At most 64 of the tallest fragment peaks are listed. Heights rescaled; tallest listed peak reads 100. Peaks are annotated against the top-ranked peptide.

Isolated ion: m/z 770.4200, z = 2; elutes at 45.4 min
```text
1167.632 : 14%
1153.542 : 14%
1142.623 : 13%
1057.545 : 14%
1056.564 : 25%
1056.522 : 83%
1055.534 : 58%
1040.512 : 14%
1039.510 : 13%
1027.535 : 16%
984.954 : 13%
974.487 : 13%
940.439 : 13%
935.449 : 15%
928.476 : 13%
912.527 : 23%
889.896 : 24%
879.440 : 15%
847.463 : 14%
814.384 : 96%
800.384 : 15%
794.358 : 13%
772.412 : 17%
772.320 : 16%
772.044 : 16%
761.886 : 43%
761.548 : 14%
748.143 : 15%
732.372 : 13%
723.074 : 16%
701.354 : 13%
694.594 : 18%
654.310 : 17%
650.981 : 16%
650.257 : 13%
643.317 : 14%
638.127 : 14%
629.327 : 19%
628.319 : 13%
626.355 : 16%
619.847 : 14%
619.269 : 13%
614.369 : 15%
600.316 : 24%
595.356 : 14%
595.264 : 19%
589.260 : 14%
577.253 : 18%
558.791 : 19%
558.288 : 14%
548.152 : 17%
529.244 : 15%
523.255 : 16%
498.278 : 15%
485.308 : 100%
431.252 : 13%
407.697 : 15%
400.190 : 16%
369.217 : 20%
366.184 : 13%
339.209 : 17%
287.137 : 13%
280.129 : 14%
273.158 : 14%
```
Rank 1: none found

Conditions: The specimen is from Homo sapiens. Experimental condition: strain: FreeStyle 293-F; material: cells; treatment: glucagon (1-29); dose: 1 µM; time: 10 min. Peptides were generated by digestion with trypsin.